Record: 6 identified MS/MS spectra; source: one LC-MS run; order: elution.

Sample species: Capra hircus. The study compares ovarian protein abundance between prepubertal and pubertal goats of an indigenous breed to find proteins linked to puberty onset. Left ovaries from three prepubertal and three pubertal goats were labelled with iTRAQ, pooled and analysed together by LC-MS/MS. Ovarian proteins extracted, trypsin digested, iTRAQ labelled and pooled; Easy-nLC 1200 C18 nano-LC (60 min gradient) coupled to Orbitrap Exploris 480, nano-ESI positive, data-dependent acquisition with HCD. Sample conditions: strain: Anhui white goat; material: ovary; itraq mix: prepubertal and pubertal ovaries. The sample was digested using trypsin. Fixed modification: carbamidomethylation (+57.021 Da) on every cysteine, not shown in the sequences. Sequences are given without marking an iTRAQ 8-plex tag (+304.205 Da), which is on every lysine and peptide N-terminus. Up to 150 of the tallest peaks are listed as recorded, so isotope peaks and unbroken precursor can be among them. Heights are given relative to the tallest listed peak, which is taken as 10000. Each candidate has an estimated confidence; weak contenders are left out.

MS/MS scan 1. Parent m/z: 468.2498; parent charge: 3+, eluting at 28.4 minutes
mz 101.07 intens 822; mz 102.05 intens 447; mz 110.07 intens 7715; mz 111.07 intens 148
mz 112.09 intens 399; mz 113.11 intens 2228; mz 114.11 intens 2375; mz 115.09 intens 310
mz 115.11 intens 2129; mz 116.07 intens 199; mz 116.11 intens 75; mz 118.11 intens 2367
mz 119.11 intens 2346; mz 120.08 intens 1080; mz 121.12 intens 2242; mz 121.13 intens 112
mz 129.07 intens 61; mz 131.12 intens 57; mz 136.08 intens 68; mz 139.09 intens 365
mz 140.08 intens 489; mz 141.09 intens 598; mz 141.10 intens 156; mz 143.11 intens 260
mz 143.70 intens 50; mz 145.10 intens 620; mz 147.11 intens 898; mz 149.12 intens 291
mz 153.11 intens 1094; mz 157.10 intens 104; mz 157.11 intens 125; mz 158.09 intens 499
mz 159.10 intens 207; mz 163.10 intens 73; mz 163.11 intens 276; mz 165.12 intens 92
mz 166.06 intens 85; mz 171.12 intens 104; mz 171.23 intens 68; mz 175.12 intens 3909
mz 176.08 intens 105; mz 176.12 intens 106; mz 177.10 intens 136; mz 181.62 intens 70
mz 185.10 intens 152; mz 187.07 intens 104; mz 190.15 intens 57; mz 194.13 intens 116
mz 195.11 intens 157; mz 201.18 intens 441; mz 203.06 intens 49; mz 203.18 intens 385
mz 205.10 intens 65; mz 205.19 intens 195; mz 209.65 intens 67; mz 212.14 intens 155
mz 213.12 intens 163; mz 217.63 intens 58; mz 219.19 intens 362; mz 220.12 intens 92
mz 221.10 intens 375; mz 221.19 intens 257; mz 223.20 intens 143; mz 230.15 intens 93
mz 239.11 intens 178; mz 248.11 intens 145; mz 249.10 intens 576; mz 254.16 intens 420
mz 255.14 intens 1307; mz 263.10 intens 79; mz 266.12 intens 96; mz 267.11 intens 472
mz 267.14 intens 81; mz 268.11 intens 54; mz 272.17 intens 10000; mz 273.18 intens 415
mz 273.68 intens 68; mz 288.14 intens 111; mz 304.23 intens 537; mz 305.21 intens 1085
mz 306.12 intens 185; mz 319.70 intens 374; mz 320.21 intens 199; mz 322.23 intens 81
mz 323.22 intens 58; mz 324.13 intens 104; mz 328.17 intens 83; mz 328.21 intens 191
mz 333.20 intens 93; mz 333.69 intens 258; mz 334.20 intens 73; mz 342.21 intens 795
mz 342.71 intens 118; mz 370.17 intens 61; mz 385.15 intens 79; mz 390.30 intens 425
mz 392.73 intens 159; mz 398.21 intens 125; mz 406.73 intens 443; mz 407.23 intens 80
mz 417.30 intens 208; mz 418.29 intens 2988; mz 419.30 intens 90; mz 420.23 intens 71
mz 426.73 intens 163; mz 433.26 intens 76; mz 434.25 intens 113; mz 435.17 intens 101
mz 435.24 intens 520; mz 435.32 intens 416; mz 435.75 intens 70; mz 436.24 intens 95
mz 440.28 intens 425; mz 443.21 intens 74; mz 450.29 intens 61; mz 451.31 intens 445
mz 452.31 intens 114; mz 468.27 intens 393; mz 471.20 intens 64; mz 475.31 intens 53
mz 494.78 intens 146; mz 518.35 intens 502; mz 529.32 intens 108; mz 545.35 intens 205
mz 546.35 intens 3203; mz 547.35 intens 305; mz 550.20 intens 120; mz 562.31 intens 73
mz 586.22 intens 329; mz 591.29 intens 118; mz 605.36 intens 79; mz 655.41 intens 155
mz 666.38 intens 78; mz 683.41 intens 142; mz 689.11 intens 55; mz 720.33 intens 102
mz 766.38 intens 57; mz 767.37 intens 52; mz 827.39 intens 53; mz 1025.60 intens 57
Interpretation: LQHEGFDPR
Certainty: 0.99
Labelled peaks: imm Q (101.07); imm E (102.05); imm H (110.07); imm H iso1 (111.07); imm R-NH3 (112.09); tag reporter (113.11); tag reporter (114.11); tag reporter (115.11); tag reporter (116.11); tag reporter (118.11); tag reporter (119.11); tag reporter (121.12); y1-H2O (157.11); y1-NH3 (158.09); y1 (175.12); y1 iso1 (176.12); EG internal (187.07); HE-CO internal (239.11); HE-H2O internal (249.10); y2-H2O (254.16); y2-NH3 (255.14); FD internal (263.10); QH internal (266.12); HE internal (267.11); y2 (272.17); y2 iso1 (273.18); HEG-H2O internal (306.12); HEG internal (324.13); b3-H2O++ (333.20); b3-NH3++ (333.69); b3-NH3++ iso1 (334.20); b3++ (342.21); b3++ iso1 (342.71); y3-NH3 (370.17); a1 (390.30); b4-NH3++ (398.21); b4++ (406.73); b4++ iso1 (407.23); b1 (418.29); b5-NH3++ (426.73); b5++ (435.24); b5++ iso1 (435.75); HEGF internal (471.20); a2 (518.35); b2 (546.35); b2 iso1 (547.35); y5 (591.29); a3 (655.41); b3-NH3 (666.38); b3 (683.41); y6 (720.33)

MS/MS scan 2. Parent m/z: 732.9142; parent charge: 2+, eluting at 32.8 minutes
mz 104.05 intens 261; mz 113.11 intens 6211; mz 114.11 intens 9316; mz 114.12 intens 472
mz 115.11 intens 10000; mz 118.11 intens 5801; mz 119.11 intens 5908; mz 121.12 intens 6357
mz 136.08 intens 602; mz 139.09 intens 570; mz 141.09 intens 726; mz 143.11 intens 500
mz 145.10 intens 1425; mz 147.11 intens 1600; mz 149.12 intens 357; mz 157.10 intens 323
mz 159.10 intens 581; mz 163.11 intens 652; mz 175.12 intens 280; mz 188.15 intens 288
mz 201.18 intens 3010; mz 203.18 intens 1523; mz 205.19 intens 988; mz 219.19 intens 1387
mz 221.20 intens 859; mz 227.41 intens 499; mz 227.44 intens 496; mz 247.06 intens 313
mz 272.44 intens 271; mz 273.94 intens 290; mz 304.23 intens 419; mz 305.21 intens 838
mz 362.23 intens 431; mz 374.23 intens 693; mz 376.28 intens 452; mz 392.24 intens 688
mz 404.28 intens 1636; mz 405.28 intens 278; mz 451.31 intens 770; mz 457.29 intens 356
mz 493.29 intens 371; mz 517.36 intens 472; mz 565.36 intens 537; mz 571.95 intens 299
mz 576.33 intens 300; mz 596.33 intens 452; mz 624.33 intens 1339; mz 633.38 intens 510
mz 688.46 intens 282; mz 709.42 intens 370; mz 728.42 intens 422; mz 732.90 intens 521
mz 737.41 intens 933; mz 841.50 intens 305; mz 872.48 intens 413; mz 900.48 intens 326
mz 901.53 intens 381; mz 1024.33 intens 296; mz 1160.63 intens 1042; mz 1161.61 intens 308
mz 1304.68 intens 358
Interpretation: STMLYNK
Certainty: 0.99
Labelled peaks: imm M (104.05); tag reporter (113.11); tag reporter (114.11); tag reporter (114.12); tag reporter (115.11); tag reporter (118.11); tag reporter (119.11); tag reporter (121.12); imm Y (136.08); tag ion (305.21); b1 (392.24); y1 (451.31); b2 (493.29); y2 (565.36); a3 (596.33); b3 (624.33); a4 (709.42); y3 (728.42); b4 (737.41); y4 (841.50); a5 (872.48); b5 (900.48)

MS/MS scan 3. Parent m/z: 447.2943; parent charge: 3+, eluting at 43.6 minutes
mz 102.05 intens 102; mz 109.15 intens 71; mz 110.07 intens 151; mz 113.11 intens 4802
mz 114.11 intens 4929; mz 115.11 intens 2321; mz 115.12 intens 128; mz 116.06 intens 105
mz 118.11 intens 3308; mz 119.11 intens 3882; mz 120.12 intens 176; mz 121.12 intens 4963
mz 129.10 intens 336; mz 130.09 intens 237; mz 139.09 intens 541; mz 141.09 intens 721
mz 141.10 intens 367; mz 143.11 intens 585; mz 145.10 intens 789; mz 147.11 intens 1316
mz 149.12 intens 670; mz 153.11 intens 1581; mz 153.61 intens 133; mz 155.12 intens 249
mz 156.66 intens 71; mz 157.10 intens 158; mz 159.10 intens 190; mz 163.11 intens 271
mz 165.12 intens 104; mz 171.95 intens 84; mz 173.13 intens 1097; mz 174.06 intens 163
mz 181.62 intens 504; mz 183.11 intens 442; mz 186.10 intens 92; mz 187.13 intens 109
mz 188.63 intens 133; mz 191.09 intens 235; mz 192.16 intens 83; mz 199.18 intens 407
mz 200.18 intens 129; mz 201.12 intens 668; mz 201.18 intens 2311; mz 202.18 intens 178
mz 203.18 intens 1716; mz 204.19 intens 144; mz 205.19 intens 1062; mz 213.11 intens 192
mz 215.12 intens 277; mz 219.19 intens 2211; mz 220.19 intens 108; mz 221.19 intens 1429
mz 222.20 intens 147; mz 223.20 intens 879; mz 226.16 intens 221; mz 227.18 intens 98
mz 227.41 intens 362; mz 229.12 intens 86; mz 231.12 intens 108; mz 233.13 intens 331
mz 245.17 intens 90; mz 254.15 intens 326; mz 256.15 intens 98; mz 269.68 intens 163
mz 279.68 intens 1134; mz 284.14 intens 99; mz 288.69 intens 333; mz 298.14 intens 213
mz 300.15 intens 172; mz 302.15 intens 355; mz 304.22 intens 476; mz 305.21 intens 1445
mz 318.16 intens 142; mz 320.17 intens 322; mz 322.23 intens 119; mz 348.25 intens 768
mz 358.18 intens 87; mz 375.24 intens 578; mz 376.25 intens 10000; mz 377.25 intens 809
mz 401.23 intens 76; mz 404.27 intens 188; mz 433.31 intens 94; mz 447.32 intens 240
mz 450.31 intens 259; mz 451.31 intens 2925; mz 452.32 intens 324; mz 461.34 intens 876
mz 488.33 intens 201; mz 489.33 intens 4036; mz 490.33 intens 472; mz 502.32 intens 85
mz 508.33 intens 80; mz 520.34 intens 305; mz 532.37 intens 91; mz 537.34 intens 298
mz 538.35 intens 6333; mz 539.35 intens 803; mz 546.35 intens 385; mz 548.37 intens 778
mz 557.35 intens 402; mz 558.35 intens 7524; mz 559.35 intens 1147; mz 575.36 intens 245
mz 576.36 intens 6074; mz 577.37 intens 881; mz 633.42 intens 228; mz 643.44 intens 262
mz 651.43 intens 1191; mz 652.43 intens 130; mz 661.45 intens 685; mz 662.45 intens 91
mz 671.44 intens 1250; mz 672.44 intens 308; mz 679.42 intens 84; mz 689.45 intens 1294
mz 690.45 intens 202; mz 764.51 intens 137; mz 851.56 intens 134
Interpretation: AISLLSK
Certainty: 0.95
Labelled peaks: tag reporter (113.11); tag reporter (114.11); tag reporter (115.11); tag reporter (115.12); tag reporter (118.11); tag reporter (119.11); tag reporter (120.12); tag reporter (121.12); IS-CO internal (173.13); IS-H2O internal (183.11); LL-CO internal (199.18); IS internal (201.12); y1++ (226.16); LL internal (227.18); y2++ (269.68); tag ion (305.21); a1 (348.25); b1 (376.25); b1 iso1 (377.25); SLLS internal (401.23); y1-H2O (433.31); y1 (451.31); y1 iso1 (452.32); a2 (461.34); b2 (489.33); b2 iso1 (490.33); y2-H2O (520.34); y2 (538.35); y2 iso1 (539.35); a3 (548.37); b3-H2O (558.35); b3-H2O iso1 (559.35); b3 (576.36); b3 iso1 (577.37); y3-H2O (633.42); y3 (651.43); y3 iso1 (652.43); a4 (661.45); a4 iso1 (662.45); b4-H2O (671.44); b4-H2O iso1 (672.44); b4 (689.45); b4 iso1 (690.45); y4 (764.51)

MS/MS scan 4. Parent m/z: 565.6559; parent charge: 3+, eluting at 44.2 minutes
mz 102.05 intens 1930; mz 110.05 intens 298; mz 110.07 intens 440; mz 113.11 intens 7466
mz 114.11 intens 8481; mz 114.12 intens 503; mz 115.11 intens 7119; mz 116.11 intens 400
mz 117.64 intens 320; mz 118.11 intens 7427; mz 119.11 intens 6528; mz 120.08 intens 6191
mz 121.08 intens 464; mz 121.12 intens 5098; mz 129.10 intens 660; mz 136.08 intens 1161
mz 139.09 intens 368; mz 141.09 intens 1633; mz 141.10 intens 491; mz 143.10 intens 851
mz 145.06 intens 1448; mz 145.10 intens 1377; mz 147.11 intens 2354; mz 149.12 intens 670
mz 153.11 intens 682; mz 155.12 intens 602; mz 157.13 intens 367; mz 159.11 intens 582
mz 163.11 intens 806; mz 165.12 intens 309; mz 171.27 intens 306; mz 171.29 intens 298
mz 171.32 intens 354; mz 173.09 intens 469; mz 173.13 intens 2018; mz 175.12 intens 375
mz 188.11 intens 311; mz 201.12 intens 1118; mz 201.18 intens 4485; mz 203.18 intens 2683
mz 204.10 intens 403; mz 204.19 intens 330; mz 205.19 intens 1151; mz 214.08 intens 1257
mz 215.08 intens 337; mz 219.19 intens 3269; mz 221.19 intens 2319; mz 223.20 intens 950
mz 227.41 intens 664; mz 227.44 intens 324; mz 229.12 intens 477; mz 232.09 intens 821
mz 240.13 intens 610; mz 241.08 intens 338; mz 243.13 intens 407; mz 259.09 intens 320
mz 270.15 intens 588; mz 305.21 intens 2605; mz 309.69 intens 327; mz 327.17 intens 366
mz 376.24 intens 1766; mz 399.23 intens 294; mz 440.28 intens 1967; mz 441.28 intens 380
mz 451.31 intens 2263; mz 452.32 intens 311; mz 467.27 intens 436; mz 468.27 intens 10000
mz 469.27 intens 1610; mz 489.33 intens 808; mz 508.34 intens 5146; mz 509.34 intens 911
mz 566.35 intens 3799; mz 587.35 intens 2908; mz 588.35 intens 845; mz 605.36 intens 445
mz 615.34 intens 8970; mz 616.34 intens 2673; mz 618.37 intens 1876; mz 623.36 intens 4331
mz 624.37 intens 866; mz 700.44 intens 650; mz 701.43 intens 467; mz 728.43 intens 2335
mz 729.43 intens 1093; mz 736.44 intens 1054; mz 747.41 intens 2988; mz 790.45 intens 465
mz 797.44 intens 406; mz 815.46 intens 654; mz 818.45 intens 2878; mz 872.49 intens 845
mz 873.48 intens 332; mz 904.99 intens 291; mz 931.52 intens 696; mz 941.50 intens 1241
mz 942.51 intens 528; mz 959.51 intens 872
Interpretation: YFLSGSLDGK
Certainty: 0.99
Labelled peaks: tag reporter (113.11); tag reporter (114.11); tag reporter (114.12); tag reporter (115.11); tag reporter (116.11); tag reporter (118.11); tag reporter (119.11); tag reporter (121.12); imm Y (136.08); SG internal (145.06); LS-CO internal (173.13); LS internal (201.12); SGS-H2O internal (214.08); SGS-H2O internal iso1 (215.08); LD internal (229.12); SGS internal (232.09); tag ion (305.21); a1 (440.28); a1 iso1 (441.28); y1 (451.31); y1 iso1 (452.32); b1 (468.27); b1 iso1 (469.27); y2 (508.34); y2 iso1 (509.34); a2 (587.35); a2 iso1 (588.35); y3-H2O (605.36); b2 (615.34); b2 iso1 (616.34); y3 (623.36); y3 iso1 (624.37); a3 (700.44); b3 (728.43); b3 iso1 (729.43); y4 (736.44); b4-H2O (797.44); b4 (815.46); b6-H2O (941.50); b6 (959.51)

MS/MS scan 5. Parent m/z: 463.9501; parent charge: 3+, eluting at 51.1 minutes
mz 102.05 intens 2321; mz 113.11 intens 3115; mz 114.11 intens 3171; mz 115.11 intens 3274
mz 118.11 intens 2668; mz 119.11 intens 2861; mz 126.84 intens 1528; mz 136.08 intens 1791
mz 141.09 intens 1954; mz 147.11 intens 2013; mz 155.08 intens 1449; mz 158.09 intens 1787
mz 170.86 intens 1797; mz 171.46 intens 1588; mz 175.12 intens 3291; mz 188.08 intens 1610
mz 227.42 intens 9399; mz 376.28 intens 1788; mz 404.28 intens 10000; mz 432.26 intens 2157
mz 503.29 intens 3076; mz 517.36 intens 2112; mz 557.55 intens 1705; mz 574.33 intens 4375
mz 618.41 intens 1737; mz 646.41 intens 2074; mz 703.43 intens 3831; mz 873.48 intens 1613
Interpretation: VLEGLAASGLR
Certainty: 0.99
Labelled peaks: imm E (102.05); tag reporter (113.11); tag reporter (114.11); tag reporter (115.11); tag reporter (118.11); tag reporter (119.11); y1-NH3 (158.09); y1 (175.12); a1 (376.28); b1 (404.28); y4 (432.26); y5 (503.29); y6 (574.33); a3 (618.41); b3 (646.41); b4 (703.43); y9 (873.48)

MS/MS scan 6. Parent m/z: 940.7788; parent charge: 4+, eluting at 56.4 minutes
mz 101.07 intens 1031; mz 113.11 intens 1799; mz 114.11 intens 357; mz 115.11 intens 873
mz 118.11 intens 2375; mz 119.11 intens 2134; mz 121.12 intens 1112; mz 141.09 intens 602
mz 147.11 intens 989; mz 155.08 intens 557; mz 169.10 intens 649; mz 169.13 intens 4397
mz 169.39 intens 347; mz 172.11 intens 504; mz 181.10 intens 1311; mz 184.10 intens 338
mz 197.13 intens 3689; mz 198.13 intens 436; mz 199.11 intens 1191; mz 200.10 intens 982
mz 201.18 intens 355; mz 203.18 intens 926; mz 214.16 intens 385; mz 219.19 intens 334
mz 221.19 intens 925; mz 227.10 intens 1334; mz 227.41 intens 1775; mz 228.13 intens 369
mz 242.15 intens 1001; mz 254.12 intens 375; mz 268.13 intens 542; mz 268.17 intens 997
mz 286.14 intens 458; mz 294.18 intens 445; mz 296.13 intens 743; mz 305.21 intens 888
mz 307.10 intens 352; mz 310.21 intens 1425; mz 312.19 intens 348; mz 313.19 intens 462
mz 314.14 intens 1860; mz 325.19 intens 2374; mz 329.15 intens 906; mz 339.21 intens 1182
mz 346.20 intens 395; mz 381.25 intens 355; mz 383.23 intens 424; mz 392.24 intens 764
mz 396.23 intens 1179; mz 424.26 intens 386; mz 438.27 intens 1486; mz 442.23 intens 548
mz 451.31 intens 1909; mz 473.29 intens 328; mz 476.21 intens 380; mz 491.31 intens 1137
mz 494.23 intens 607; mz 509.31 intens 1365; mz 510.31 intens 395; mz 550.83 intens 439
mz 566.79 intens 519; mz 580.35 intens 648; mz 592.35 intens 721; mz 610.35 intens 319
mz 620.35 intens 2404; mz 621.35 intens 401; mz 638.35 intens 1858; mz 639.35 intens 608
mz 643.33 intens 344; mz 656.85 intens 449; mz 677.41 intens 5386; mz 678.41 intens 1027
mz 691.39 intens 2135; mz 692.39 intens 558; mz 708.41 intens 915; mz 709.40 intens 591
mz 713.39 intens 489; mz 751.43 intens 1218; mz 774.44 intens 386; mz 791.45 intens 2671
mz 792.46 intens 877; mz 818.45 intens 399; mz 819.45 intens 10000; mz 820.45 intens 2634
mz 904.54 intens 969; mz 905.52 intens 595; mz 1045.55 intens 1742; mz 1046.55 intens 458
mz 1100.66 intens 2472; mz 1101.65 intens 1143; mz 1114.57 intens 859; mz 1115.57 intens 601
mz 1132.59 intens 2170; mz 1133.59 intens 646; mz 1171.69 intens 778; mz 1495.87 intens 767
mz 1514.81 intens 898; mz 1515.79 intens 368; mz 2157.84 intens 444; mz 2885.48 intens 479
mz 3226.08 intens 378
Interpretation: SVEAQPESPTLAPVLQAEIPVQAPVLNPEK
Certainty: 0.99
Labelled peaks: imm Q (101.07); tag reporter (113.11); tag reporter (114.11); tag reporter (115.11); tag reporter (118.11); tag reporter (119.11); tag reporter (121.12); AP internal (169.10); PV-CO internal (169.13); AQ-CO internal (172.11); PT-H2O internal (181.10); PV internal (197.13); PV internal iso1 (198.13); PT internal (199.11); AQ internal (200.10); LQ-CO internal (214.16); PE internal (227.10); VQ internal (228.13); LQ internal (242.15); SPT-H2O internal (268.13); APV internal (268.17); SPT internal (286.14); PES-H2O internal (296.13); PVL internal (310.21); PES internal (314.14); PVQ internal (325.19); EAQ internal (329.15); y3++ (339.21); LAPV internal (381.25); b1 (392.24); y4++ (396.23); PVLN internal (424.26); PVLQ internal (438.27); LQAE internal (442.23); y1 (451.31); b2-H2O (473.29); b2 (491.31); PVLQA internal (509.31); PVLQA internal iso1 (510.31); y7++ (550.83); y2 (580.35); a3 (592.35); b3 (620.35); b3 iso1 (621.35); PVLQAE internal (638.35); PVLQAE internal iso1 (639.35); y3 (677.41); y3 iso1 (678.41); b4 (691.39); b4 iso1 (692.39); y4-NH3 (774.44); y4 (791.45); y4 iso1 (792.46); b5 (819.45); b5 iso1 (820.45); y5 (904.54); b7 (1045.55); b7 iso1 (1046.55); y7 (1100.66); y7 iso1 (1101.65); b8-H2O (1114.57); b8-H2O iso1 (1115.57); b8 (1132.59); b8 iso1 (1133.59); y8 (1171.69); y11 (1495.87); b12 (1514.81)